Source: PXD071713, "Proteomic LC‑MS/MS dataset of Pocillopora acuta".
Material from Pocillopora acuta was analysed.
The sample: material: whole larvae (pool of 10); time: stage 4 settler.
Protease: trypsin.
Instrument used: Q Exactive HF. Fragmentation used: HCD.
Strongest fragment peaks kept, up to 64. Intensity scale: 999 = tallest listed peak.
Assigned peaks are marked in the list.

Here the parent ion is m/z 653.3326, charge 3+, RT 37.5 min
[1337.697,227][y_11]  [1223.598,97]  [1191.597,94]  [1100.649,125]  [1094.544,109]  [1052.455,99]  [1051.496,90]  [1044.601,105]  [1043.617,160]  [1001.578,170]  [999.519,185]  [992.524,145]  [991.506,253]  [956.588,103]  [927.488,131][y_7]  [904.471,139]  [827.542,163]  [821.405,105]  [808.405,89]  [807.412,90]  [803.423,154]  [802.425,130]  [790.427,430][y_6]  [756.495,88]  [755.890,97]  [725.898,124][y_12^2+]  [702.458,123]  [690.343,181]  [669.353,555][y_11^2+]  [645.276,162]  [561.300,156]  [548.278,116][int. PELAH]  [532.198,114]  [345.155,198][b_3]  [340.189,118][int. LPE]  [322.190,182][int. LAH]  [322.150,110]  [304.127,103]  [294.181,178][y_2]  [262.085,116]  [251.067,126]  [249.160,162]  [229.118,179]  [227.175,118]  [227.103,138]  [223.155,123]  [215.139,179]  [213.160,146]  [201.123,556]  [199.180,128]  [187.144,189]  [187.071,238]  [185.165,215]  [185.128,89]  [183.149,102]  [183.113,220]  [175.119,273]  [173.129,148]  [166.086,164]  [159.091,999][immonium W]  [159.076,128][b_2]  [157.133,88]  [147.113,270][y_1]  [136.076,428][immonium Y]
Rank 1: TGWYLPELAHPYHVFK
Chance of being right: 90%
Alternatives: none in contention
Calculated mass: 1956.9887 Da; Precursor mass error: -6.5 ppm; Bond coverage: 8 of 15; From protein: DJ-1/PfpI domain-containing protein (PMEA_00004279, A0AAU9WCP5); Location: 51-66; Order taken from the database: T1-G2, P6-A9, P11-V14